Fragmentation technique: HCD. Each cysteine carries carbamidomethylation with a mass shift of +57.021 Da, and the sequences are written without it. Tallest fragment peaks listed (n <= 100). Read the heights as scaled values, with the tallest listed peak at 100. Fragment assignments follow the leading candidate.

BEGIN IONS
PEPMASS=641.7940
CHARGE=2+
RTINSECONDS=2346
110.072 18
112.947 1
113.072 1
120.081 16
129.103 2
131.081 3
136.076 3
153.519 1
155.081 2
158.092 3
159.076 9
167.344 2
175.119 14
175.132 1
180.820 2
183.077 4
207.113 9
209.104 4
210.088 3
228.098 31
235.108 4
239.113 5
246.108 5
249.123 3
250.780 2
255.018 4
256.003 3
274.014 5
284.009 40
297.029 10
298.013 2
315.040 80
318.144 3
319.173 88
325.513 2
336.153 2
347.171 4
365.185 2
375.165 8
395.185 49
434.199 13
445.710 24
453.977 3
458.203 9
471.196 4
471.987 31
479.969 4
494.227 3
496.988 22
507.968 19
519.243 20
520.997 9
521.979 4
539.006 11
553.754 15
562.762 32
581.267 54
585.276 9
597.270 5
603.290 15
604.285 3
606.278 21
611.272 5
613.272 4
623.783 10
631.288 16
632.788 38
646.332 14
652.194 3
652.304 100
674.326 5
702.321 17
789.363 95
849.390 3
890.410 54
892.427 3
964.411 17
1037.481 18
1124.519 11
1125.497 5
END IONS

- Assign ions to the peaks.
  * 110.072 = imm(H)
* 120.081 = imm(F)
* 131.081 = a2
* 158.092 = y1-17
* 159.076 = b2
* 175.119 = y1
* 207.113 = int SF-28
* 209.104 = int HA
* 228.098 = b3-18
* 235.108 = int SF
* 239.113 = int TH
* 246.108 = b3
* 249.123 = int FT
* 318.144 = y6-17(2+)
* 319.173 = y3
* 336.153 = int SFT
* 375.165 = b4-18
* 395.185 = y7(2+)
* 434.199 = y4
* 445.710 = y8(2+)
* 471.196 = int HAFD
* 494.227 = b5
* 519.243 = y9(2+)
* 553.754 = y10-18(2+)
* 562.762 = y10(2+)
* 581.267 = y5
* 597.270 = y11-18(2+)
* 603.290 = a6
* 606.278 = y11(2+)
* 613.272 = b6-18
* 631.288 = b6
* 632.788 = parent-18(2+)
* 652.304 = y6
* 674.326 = a7
* 702.321 = b7
* 789.363 = y7
* 849.390 = b8
* 890.410 = y8
* 964.411 = b9
* 1037.481 = y9
* 1124.519 = y10

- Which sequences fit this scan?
  #1 ASSFTHAFDGSR (99%)

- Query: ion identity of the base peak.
  m/z 652.304 is identified as y6, representing the last 6 residues (AFDGSR), charge 1+.

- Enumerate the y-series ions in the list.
  y1, y3, y4, y5, y6, y7, y8, y9, y10 and y11.